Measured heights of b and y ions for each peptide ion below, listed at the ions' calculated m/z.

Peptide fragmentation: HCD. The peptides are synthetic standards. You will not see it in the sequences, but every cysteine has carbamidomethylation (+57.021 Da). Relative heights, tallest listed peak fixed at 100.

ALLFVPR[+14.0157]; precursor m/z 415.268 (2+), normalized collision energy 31
185.128	47	b2
189.135	11	y1
286.187	23	y2
298.213	6	b3
323.208	1	y5++
385.256	40	y3
532.324	100	y4
645.408	77	y5
758.492	1	y6

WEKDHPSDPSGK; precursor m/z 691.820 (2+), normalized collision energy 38
147.113	7	y1
204.134	27	y2
291.166	22	y3
316.129	5	b2
388.219	100	y4
503.246	3	y5
534.259	4	y10++
559.251	10	b4
590.278	5	y6
598.781	2	y11++
687.331	36	y7
696.310	19	b5
793.363	3	b6
824.390	7	y8
939.417	6	y9
995.422	25	b8
1067.512	5	y10
1196.554	2	y11

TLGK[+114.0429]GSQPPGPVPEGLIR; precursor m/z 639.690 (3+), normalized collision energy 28
175.119	2	y1
215.139	8	b2
272.160	1	b3
342.706	14	y6++
393.709	1	b7++
440.766	2	y8++
442.235	2	b8++
458.309	4	y4
514.298	4	b4
517.803	8	y10++
519.272	1	b10++
566.330	100	y11++
567.799	1	b11++
587.351	3	y5
617.333	1	b12++
658.352	1	b6
684.404	50	y6
783.472	2	y7
786.410	21	b7
851.965	14	y16++
880.525	14	y8
883.463	1	b8
937.547	14	y9
1034.599	26	y10
1037.537	5	b10
1131.652	11	y11
1233.659	2	b12

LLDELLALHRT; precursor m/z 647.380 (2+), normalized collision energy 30
120.066	8	y1
227.175	36	b2
276.167	23	y2
299.177	3	y5++
342.202	32	b3
355.719	3	y6++
412.261	5	y7++
413.226	46	y3
471.245	53	b4
476.782	10	y8++
526.310	44	y4
534.296	28	y9++
584.329	23	b5
587.851	19	b10++
590.838	25	y10++
597.347	99	y5
697.413	8	b6
710.431	94	y6
768.450	8	b7
823.515	42	y7
881.534	4	b8
952.557	28	y8
1018.593	4	b9
1067.584	100	y9
1180.668	10	y10